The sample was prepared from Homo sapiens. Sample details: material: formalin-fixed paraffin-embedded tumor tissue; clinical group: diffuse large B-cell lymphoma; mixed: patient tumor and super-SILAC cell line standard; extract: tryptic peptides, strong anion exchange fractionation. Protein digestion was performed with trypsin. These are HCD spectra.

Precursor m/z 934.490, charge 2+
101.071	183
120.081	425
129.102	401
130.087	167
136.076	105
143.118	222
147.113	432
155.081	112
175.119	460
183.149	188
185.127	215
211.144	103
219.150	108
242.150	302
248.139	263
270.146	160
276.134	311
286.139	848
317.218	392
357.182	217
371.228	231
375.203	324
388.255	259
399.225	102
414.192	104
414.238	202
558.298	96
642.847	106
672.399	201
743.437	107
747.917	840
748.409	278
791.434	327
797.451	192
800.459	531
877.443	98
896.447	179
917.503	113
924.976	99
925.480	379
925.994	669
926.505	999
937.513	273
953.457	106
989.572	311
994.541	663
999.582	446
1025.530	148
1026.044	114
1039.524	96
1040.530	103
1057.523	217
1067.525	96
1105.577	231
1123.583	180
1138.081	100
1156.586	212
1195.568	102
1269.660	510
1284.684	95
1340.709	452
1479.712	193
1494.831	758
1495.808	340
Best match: IGDLQAFQGHGAGNLAGLK picked at isotope +1 (90%)
Mods: none; Intensity explained: 52%; Neutral mass: 1866.965 Da (M+1 peak)
Peak identities:
ion	m/z
b3	286.139
y11	994.541
y9	800.459
y13	1269.660
y14	1340.709
y1	147.113
imm F	120.081
y1-H2O	129.102
y3	317.218
precursor-NH3++	925.480
y16++	791.434
int(FQ)	276.134
int(LQ)	242.150
y10	937.513
int(FQ-CO)	248.139
y4	388.255
y4-NH3	371.228
y12-NH3	1105.577
a2	143.118
int(LA)	185.127
y7	672.399
b15	1479.712
imm Q	101.071
y1-NH3	130.087
y8	743.437
a10 13C	1040.530
b4	399.225
b12	1195.568
precursor-H2O++	924.976
y18++	877.443
a10	1039.524
b10	1067.525